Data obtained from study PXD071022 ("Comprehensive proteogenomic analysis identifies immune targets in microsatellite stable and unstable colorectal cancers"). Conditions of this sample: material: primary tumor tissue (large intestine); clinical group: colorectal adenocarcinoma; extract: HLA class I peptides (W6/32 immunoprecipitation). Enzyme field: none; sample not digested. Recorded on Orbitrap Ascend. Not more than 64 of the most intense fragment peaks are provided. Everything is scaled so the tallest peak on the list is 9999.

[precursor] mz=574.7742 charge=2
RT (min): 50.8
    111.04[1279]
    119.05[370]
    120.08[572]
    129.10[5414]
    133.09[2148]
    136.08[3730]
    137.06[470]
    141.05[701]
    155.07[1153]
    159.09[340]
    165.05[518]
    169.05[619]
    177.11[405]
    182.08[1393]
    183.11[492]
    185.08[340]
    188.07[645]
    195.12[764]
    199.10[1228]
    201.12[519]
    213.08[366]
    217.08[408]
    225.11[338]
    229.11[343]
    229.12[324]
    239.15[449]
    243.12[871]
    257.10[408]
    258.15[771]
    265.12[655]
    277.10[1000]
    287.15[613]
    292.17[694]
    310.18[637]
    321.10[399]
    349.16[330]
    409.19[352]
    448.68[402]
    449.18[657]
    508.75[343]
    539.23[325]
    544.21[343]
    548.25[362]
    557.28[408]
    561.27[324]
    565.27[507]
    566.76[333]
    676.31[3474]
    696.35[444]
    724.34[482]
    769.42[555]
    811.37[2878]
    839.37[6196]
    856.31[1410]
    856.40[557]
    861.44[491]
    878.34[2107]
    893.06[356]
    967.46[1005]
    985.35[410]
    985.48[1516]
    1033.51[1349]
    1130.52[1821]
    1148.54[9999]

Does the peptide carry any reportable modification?
No modification to report.

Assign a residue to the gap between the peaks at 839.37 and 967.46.
gap=128.09; residue=lysine (K); residue mass=128.09

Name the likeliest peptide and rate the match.
DERFQYKY
Confidence: 99%

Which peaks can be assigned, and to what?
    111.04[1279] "unknown"
    119.05[370] "unknown"
    120.08[572] "immonium F"
    129.10[5414] "unknown"
    133.09[2148] "unknown"
    136.08[3730] "immonium Y"
    137.06[470] "unknown"
    141.05[701] "unknown"
    155.07[1153] "unknown"
    159.09[340] "unknown"
    165.05[518] "unknown"
    169.05[619] "unknown"
    177.11[405] "unknown"
    182.08[1393] "y1"
    183.11[492] "unknown"
    185.08[340] "unknown"
    188.07[645] "unknown"
    195.12[764] "unknown"
    199.10[1228] "unknown"
    201.12[519] "unknown"
    213.08[366] "unknown"
    217.08[408] "a2"
    225.11[338] "unknown"
    229.11[343] "unknown"
    229.12[324] "unknown"
    239.15[449] "unknown"
    243.12[871] "unknown"
    257.10[408] "unknown"
    258.15[771] "unknown"
    265.12[655] "unknown"
    277.10[1000] "unknown"
    287.15[613] "unknown"
    292.17[694] "y2-H2O"
    310.18[637] "y2"
    321.10[399] "unknown"
    349.16[330] "unknown"
    409.19[352] "unknown"
    448.68[402] "unknown"
    449.18[657] "unknown"
    508.75[343] "unknown"
    539.23[325] "unknown"
    544.21[343] "unknown"
    548.25[362] "b4"
    557.28[408] "unknown"
    561.27[324] "int ERFQ"
    565.27[507] "unknown"
    566.76[333] "unknown"
    676.31[3474] "b5"
    696.35[444] "unknown"
    724.34[482] "unknown"
    769.42[555] "unknown"
    811.37[2878] "a6"
    839.37[6196] "b6"
    856.31[1410] "unknown"
    856.40[557] "unknown"
    861.44[491] "unknown"
    878.34[2107] "unknown"
    893.06[356] "unknown"
    967.46[1005] "b7"
    985.35[410] "unknown"
    985.48[1516] "unknown"
    1033.51[1349] "y7"
    1130.52[1821] "unknown"
    1148.54[9999] "parent"

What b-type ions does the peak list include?
b4, b5, b6 and b7.